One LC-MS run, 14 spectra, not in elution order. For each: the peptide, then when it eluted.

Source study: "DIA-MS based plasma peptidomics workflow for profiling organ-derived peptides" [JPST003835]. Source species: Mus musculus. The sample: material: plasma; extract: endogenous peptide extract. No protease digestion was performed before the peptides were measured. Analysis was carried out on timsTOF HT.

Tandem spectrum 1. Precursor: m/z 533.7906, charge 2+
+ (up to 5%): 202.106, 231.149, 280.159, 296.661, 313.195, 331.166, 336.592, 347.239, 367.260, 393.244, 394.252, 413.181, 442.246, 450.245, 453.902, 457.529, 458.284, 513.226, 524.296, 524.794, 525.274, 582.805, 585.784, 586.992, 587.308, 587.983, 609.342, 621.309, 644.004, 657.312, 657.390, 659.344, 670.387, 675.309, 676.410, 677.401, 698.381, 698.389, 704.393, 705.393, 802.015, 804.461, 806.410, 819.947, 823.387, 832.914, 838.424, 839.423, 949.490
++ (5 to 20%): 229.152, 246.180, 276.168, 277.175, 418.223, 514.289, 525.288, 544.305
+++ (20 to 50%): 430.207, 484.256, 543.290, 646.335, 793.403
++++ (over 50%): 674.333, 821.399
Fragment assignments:
ion	m/z
y2	246.18
y3	393.24
y4	524.30
b4	430.21
b5	543.29
b6	674.33
b7	821.40
b8	949.49
y2-NH3	229.15
y7-H2O²⁺	418.22
b4-NH3	413.18
b6-NH3	657.31
a6	646.34
a7	793.40
p-H2O²⁺	524.79
p-NH3²⁺	525.27
Candidate: RGTDLMFKV (0.99)
Retention time: 25.5 min

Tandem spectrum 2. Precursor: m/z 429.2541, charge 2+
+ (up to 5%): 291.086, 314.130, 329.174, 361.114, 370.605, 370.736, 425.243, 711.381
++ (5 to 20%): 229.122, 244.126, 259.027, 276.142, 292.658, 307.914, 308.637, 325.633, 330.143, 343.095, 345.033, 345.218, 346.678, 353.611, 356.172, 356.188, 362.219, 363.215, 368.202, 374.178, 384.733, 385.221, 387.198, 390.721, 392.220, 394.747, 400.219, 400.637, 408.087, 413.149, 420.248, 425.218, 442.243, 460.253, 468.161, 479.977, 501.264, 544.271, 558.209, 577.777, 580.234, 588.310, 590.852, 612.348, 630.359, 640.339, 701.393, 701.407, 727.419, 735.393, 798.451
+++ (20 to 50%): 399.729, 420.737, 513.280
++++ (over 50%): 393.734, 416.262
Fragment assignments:
ion	m/z
y4	416.26
y6	588.31
y7	701.39
b4	442.24
b5	513.28
b6	612.35
b7²⁺	384.73
b4-NH3	425.22
p-H2O²⁺	420.25
p-NH3²⁺	420.74
Candidate: RLGDAVRA (0.99)
Retention time: 8.1 min

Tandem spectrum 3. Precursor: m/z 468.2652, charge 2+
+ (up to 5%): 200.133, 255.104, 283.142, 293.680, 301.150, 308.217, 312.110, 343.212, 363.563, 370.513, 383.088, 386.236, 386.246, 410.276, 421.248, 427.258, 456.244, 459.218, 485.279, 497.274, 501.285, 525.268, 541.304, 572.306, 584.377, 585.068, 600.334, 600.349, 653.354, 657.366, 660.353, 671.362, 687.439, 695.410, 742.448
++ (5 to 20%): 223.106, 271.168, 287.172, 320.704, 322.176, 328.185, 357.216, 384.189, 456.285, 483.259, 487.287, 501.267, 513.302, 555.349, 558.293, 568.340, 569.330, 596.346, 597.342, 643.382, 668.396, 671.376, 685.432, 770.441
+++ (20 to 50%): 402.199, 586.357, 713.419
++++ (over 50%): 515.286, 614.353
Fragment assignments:
ion	m/z
y2	223.11
y3	322.18
y4	421.25
b3	287.17
b4	402.20
b5	515.29
b6	614.35
b7	713.42
b7²⁺	357.22
b8	770.44
b4-H2O	384.19
b5-H2O	497.27
b6-H2O	596.35
b7-H2O	695.41
a5	487.29
a6	586.36
a8	742.45
int(GKD)	301.15
int(DLV)	328.19
int(DLVV)	427.26
int(KDLV)	456.29
Candidate: TGKDLVVGF (0.99)
Retention time: 27.8 min

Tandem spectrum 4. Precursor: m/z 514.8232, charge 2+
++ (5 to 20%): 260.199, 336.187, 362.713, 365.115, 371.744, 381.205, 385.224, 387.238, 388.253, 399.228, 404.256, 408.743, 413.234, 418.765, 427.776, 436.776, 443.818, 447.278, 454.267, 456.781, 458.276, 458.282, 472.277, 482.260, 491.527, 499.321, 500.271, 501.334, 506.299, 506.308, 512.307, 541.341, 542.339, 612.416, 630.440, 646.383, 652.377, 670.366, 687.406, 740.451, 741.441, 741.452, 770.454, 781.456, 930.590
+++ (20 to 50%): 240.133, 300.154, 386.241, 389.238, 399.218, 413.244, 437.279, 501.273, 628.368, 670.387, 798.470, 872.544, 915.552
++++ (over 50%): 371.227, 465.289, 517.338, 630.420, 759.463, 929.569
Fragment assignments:
ion	m/z
y2	260.20
y3	389.24
y4	517.34
y5	630.42
y6	759.46
y7	872.54
y7²⁺	436.78
y8	929.57
y8²⁺	465.29
b4	399.23
b5	512.31
b7²⁺	385.22
y3-H2O	371.23
y4-H2O	499.32
y5-H2O	612.42
y6-H2O	741.45
y7-H2O²⁺	427.78
y8-NH3²⁺	456.78
p-NH3²⁺	506.31
int(GLE)	300.15
int(KEK)	386.24
int(GLEL)	413.24
int(ELKE)	500.27
Candidate: VGLELKEKL (0.99)
Retention time: 22.5 min

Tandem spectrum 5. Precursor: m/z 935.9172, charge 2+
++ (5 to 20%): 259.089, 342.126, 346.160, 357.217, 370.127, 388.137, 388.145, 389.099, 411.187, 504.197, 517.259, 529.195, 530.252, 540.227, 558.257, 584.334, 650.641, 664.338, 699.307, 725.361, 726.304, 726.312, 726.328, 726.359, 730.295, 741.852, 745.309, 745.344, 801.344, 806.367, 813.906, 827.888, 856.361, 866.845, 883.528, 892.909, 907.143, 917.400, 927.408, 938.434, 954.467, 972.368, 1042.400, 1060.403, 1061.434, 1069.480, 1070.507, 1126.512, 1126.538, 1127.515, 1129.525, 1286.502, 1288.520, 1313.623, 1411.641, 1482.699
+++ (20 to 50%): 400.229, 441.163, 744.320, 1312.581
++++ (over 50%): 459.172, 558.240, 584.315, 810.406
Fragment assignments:
ion	m/z
y11	1127.52
b2	259.09
b3	388.14
b4	459.17
b5	558.24
b6	744.32
b7	801.34
b10	1060.40
b12	1286.50
y9-NH3	938.43
b3-H2O	370.13
b4-H2O	441.16
b5-H2O	540.23
b6-H2O	726.31
b10-H2O	1042.40
p-NH3²⁺	927.41
int(SPEP)	411.19
int(PEPSPR)	664.34
Candidate: EEEAVWGDGSPEPSPRE (0.90)
Retention time: 18.8 min

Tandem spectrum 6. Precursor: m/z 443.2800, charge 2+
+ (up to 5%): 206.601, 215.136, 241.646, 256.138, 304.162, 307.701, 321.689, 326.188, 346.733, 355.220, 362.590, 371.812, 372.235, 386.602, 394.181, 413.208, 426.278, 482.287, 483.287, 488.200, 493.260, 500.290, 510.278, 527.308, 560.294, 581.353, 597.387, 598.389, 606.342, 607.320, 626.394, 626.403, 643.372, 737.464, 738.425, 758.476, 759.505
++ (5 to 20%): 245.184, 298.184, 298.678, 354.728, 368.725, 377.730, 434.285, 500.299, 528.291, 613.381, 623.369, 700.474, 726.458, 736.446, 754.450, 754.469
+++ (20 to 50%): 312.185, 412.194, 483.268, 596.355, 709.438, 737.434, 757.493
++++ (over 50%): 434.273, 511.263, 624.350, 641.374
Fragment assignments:
ion	m/z
y2	245.18
y6	700.47
y7	757.49
b5	528.29
b6	641.37
b7	754.45
b7²⁺	377.73
b4-NH3	412.19
b4-NH3²⁺	206.60
b5-H2O	510.28
b5-NH3	511.26
b5-NH3²⁺	256.14
b6-H2O	623.37
b6-NH3	624.35
b6-H2O²⁺	312.19
b7-H2O	736.45
b7-NH3	737.43
b7-H2O²⁺	368.73
a5	500.29
a6	613.38
a7	726.46
p-H2O²⁺	434.27
Candidate: QGSRVLLL (0.99)
Retention time: 28.3 min

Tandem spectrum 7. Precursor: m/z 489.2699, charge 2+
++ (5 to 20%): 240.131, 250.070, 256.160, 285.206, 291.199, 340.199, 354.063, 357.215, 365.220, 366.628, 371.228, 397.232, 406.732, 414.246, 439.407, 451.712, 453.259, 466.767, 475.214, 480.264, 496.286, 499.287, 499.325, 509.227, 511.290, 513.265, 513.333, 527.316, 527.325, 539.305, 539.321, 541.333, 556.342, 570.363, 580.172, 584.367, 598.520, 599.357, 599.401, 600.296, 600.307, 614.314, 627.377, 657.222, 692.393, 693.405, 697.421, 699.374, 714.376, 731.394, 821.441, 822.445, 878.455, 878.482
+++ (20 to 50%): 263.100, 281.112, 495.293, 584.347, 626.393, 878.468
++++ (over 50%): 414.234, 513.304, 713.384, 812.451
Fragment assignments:
ion	m/z
y2	281.11
y6	692.39
y7	821.44
y8	878.47
b4	414.23
b5	513.30
b6	626.39
b7	697.42
b8	812.45
b8²⁺	406.73
y2-H2O	263.10
b5-H2O	495.29
b5-NH3	496.29
p-H2O²⁺	480.26
int(EKV)	357.22
Candidate: VGEKVIADF (0.99)
Retention time: 25.3 min

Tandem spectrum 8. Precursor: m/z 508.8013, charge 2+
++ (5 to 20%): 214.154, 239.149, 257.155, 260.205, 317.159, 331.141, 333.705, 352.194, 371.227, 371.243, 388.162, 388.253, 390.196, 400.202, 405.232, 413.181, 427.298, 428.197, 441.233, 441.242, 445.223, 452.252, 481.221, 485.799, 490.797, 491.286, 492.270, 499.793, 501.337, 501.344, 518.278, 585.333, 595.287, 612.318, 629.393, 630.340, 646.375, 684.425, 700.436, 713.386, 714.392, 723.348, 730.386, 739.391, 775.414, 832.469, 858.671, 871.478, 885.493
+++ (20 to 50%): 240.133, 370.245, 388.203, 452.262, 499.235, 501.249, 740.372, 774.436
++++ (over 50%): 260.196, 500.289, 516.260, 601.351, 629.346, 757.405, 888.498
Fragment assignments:
ion	m/z
y2	260.20
y3	388.25
y4	501.34
y5	629.39
y6	700.44
y8	888.50
b3	317.16
b4	388.20
b5	516.26
b6	629.35
b7	757.41
b8	885.49
y3-H2O	370.25
y3-NH3	371.23
y8-NH3	871.48
b5-NH3	499.24
b6-NH3	612.32
b7-H2O	739.39
b7-NH3	740.37
a6	601.35
p-H2O²⁺	499.79
p-NH3²⁺	500.29
int(MAQ)	331.14
int(GMAQ)	388.16
int(AQIQ)	441.24
Candidate: KGMAQIQKL (0.99)
Retention time: 13.4 min

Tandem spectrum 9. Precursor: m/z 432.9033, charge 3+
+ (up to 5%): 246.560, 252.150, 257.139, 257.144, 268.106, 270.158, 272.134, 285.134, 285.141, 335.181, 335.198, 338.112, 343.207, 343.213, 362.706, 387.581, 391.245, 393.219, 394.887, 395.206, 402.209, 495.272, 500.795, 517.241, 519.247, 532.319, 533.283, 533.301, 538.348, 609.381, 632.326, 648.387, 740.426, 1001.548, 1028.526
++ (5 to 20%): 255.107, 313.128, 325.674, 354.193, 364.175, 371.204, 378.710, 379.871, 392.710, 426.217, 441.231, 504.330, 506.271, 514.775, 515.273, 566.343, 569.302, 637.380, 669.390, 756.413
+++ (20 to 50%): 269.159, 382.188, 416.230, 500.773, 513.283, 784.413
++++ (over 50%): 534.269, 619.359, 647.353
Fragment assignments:
ion	m/z
y2	269.16
y3	416.23
y4	513.28
y4²⁺	257.14
y5²⁺	325.67
b2	272.13
b3	371.20
b4	534.27
b5	647.35
b6	784.41
b6²⁺	392.71
b7²⁺	441.23
b8	1028.53
b8²⁺	514.78
y4-H2O	495.27
b2-NH3	255.11
b4-NH3	517.24
a3	343.21
a4	506.27
a5	619.36
a6	756.41
int(FH-CO)	257.14
int(FH)	285.13
int(HPF)	382.19
int(HPFH)	519.25
b8²⁺ isotope	515.27
Candidate: DRVYIHPFHL (0.99)
Retention time: 27.2 min

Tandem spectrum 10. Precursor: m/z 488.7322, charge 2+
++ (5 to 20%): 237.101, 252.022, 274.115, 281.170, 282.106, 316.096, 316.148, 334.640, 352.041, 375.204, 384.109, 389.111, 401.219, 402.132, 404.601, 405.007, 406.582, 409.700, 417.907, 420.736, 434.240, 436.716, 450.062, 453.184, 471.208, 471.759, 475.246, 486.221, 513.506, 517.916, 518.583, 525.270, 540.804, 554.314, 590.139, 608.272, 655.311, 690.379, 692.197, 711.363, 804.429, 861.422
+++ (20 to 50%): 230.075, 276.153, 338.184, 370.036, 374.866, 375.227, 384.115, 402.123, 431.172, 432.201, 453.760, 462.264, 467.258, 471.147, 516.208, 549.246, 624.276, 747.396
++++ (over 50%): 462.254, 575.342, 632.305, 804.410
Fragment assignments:
ion	m/z
y2	276.15
y3	375.23
y4	462.25
y5	575.34
y6	690.38
y7	747.40
y8	804.41
y9	861.42
b3	230.08
b5	402.12
b5-H2O	384.12
int(DIS)	316.15
Candidate: DGGGDISVKE (0.99)
Retention time: 9.5 min

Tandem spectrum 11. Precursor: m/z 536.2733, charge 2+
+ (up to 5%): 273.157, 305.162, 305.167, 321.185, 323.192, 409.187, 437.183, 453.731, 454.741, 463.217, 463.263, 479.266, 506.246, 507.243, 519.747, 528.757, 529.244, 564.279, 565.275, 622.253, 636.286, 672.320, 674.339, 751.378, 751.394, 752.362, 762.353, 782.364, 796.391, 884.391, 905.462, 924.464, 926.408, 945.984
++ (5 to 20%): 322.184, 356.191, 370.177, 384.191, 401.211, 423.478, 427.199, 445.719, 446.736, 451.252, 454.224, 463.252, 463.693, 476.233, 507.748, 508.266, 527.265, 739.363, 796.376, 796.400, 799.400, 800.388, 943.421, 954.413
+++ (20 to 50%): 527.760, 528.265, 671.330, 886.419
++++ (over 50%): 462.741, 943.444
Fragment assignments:
ion	m/z
y2	322.18
y3	508.27
y4	671.33
y5	799.40
y6	886.42
y7	943.44
b3	273.16
b4	401.21
b5	564.28
b7²⁺	453.73
y2-NH3	305.16
y5-NH3	782.36
y7-NH3	926.41
y7-H2O²⁺	463.22
b4-NH3	384.19
p-H2O²⁺	527.27
p-NH3²⁺	527.76
p-NH3²⁺ isotope	528.27
Candidate: KGSQYWRF (0.99)
Retention time: 19.9 min

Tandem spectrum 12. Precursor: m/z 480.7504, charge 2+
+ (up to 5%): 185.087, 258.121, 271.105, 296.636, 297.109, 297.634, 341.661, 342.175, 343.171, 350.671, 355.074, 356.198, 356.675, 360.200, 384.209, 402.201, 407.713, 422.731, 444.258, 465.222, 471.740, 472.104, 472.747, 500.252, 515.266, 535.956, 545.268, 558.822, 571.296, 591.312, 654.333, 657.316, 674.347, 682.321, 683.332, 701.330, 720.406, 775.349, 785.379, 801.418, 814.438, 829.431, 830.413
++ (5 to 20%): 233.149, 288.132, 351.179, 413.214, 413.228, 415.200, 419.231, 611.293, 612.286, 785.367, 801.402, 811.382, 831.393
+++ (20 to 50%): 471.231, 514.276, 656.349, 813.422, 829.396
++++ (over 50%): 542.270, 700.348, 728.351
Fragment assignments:
ion	m/z
y2	233.15
y3	419.23
b3	343.17
b4	471.23
b5	542.27
b6	728.35
b7	829.40
b7²⁺	415.20
b7-H2O	811.38
a5	514.28
a6	700.35
a7	801.40
p-H2O²⁺	471.74
Candidate: RGEQAWTL (0.99)
Retention time: 22.7 min

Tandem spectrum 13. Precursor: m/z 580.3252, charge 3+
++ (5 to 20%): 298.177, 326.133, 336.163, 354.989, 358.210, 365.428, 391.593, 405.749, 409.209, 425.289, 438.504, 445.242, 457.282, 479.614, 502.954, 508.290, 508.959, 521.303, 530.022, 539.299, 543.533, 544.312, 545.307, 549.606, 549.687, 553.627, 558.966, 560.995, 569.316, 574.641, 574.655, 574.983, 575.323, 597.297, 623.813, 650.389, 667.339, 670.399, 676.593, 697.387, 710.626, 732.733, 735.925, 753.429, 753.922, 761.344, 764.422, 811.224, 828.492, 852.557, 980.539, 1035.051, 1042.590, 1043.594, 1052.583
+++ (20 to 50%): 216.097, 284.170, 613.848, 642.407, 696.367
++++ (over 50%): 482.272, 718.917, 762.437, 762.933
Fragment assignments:
ion	m/z
y2	284.17
y4	482.27
y5	597.30
y6	696.37
y9	980.54
y11²⁺	613.85
y12²⁺	670.40
y13²⁺	718.92
y13³⁺	479.61
y14²⁺	762.44
b2	216.10
b10	1043.59
y14-H2O²⁺	753.43
y14-NH3²⁺	753.92
p-NH3³⁺	574.64
int(SPL)	298.18
int(PLF)	358.21
int(SPLF)	445.24
int(PLFV)	457.28
y14²⁺ isotope	762.93
Candidate: SQSPLFVGKVVDPTHK (0.99)
Retention time: 23.4 min

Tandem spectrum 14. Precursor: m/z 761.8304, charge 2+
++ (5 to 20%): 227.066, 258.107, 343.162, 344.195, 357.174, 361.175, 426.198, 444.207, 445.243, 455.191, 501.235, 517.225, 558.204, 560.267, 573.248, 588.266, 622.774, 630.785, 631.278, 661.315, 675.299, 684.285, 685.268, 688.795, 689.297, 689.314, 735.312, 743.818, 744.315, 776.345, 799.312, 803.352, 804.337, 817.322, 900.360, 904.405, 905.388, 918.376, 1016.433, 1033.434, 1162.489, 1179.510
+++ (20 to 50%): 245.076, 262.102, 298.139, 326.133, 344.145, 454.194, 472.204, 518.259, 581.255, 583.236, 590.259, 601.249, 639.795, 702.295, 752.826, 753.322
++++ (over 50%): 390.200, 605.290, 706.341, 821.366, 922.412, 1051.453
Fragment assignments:
ion	m/z
y2	262.10
y3	390.20
y4	518.26
y5	605.29
y6	706.34
y7	821.37
y8	922.41
y9	1051.45
y10	1179.51
y10²⁺	590.26
y11²⁺	639.80
b2	245.08
b3	344.15
b4	472.20
b5	601.25
b6	702.30
b7	817.32
b8	918.38
b11²⁺	631.28
b12²⁺	688.80
y4-NH3	501.24
y5-NH3	588.27
y6-NH3	689.31
y7-H2O	803.35
y7-NH3	804.34
y8-H2O	904.41
y8-NH3	905.39
y9-H2O	1033.43
y9-H2O²⁺	517.23
y10-NH3	1162.49
y10-H2O²⁺	581.26
y11-H2O²⁺	630.79
b2-H2O	227.07
b3-H2O	326.13
b4-H2O	454.19
b5-H2O	583.24
b6-H2O	684.29
b6-NH3	685.27
b7-H2O	799.31
b8-H2O	900.36
b11-NH3²⁺	622.77
a4	444.21
a5	573.25
p-H2O²⁺	752.83
p-NH3²⁺	753.32
int(QE)	258.11
int(DVQ)	343.16
int(SQK)	344.20
int(TSQK)	445.24
b12²⁺ isotope	689.30
Candidate: EDVQETDTSQKDQ (0.99)
Retention time: 5.7 min